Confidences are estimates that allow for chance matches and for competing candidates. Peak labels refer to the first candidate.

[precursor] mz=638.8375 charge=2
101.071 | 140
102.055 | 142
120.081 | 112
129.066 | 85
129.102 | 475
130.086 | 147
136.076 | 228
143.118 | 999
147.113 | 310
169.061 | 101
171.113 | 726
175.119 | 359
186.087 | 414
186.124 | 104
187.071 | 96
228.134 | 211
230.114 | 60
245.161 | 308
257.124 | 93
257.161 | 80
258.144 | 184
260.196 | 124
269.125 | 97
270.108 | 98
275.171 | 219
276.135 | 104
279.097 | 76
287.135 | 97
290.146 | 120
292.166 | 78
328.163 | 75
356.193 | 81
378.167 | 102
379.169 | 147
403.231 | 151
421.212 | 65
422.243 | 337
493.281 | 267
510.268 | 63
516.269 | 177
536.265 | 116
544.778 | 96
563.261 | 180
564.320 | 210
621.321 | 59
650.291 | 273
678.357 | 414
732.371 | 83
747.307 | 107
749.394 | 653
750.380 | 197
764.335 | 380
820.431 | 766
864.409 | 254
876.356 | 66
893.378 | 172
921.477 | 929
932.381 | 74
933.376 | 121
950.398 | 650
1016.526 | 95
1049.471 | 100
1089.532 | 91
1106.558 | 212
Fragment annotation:
* 101.071 = Imm-Q
* 120.081 = Imm-F
* 129.102 = y(1)-H2O
* 130.086 = y(1)-NH3
* 143.118 = a(2)
* 147.113 = y(1)
* 171.113 = b(2)
* 186.087 = int(GQ)
* 228.134 = b(3)
* 230.114 = int(QT)
* 257.124 = int(AAN)
* 257.161 = y(2)-H2O
* 258.144 = y(2)-NH3
* 269.125 = int(GQT-H2O)
* 275.171 = y(2)
* 276.135 = int(FQ)
* 287.135 = int(GQT)
* 328.163 = int(AANA)
* 356.193 = b(4)
* 422.243 = y(3)
* 493.281 = y(4)
* 510.268 = b(6)-H2O
* 516.269 = y(10)-H2O++
* 544.778 = y(11)-H2O++
* 678.357 = y(6)
* 732.371 = y(7)-NH3
* 749.394 = y(7)
* 820.431 = y(8)
* 921.477 = y(9)
* 1089.532 = y(11)-NH3
* 1106.558 = y(11)
Likeliest peptide: GLGQTAANAAFQK
Certainty: 99%
Mods: none | Theoretical neutral mass: 1275.6571 Da | Mass error: +2.6 ppm | Intensity explained: 62% | Taxon: Marchantia polymorpha | Measured neutral mass: 1275.660 Da

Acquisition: Organism(s): Marchantia polymorpha. Sample details: run type: fraction series; material: thallus with rhizoids; pooled conditions: Tak-1, Tak-2, Mpfer-1, Mpmri-1; extract: strong cation exchange fractionation; fraction: SCX fraction 7. The enzyme used for digestion was trypsin. Which instrument and fragmentation? Q Exactive Plus and HCD.